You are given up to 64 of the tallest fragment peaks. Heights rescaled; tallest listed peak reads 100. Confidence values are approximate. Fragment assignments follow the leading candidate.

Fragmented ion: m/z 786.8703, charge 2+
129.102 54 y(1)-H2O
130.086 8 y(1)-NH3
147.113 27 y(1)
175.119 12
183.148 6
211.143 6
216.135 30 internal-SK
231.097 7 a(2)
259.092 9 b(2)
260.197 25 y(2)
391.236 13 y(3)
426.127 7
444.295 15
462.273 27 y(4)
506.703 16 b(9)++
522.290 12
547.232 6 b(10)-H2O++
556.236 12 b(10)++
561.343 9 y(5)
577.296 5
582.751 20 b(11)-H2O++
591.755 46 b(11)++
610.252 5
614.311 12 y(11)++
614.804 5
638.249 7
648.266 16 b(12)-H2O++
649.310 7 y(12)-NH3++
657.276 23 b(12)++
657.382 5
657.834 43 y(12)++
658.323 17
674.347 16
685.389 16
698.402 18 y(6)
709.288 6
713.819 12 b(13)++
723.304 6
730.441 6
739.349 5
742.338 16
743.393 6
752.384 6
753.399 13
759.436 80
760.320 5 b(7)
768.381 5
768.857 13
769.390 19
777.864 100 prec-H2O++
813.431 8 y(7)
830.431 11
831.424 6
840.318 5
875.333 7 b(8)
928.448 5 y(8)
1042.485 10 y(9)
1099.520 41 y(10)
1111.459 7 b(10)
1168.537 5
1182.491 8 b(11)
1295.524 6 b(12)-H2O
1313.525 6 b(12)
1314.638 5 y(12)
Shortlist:
1. EESKGNDDHVAMIK (99%)
Modifications: none; Monoisotopic mass: 1571.7250 Da; Intensity explained: 66%; Species: Marchantia polymorpha; Neutral mass: 1571.726 Da; Residues the ladder does not order: none

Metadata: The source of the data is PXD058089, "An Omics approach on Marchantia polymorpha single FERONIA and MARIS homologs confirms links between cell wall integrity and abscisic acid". The material is from Marchantia polymorpha. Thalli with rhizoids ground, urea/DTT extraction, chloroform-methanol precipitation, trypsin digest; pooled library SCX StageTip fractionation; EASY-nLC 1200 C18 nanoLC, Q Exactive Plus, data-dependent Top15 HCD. Conditions of this sample: run type: fraction series; material: thallus with rhizoids; pooled conditions: Tak-1, Tak-2, Mpfer-1, Mpmri-1; extract: strong cation exchange fractionation; fraction: SCX fraction 6. Digest: trypsin. For these measurements the instrument was Q Exactive Plus and fragmentation was done by HCD.